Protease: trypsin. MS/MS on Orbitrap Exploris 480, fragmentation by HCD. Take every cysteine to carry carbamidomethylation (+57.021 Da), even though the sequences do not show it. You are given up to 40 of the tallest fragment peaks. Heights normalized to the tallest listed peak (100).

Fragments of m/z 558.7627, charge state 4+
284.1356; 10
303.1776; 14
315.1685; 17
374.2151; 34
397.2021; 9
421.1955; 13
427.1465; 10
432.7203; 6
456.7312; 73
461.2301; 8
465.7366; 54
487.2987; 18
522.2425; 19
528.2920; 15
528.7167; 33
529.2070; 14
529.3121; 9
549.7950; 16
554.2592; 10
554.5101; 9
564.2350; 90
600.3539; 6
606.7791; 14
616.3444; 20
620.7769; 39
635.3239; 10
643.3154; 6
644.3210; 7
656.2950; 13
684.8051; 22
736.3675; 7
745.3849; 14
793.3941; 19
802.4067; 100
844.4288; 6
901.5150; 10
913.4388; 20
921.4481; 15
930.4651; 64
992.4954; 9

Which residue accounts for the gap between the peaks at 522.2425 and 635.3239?
With a residue mass of 113.0841, leucine or isoleucine (L/I) matches the gap of 113.0814.

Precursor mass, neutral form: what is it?
2231.022 Da, the result of (m/z minus 1.00728) times 4.

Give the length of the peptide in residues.
Number of residues: 23.

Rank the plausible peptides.
HAAHQHGSDDALAGAGTLTHGAH - very strong, 99%

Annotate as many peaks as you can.
284.1356 -> y(3)+; 397.2021 -> y(8)++; 421.1955 -> y(4)+; 432.7203 -> y(9)++; 461.2301 -> y(10)++; 522.2425 -> y(5)+; 528.7167 -> b(10)++; 554.2592 -> precursor-H2O++++; 554.5101 -> precursor-NH3++++; 564.2350 -> b(11)++; 620.7769 -> b(12)++; 635.3239 -> y(6)+; 656.2950 -> b(13)++; 684.8051 -> b(14)++; 736.3675 -> y(7)+; 793.3941 -> y(8)+; 921.4481 -> y(10)+; 992.4954 -> y(11)+
Likely interfering peptide: SVQGEELAQR (2+), giving 303.1776 -> y(2)+; 315.1685 -> b(3)+; 374.2151 -> y(3)+; 487.2987 -> y(4)+; 616.3444 -> y(5)+; 745.3849 -> y(6)+; 802.4067 -> y(7)+; 930.4651 -> y(8)+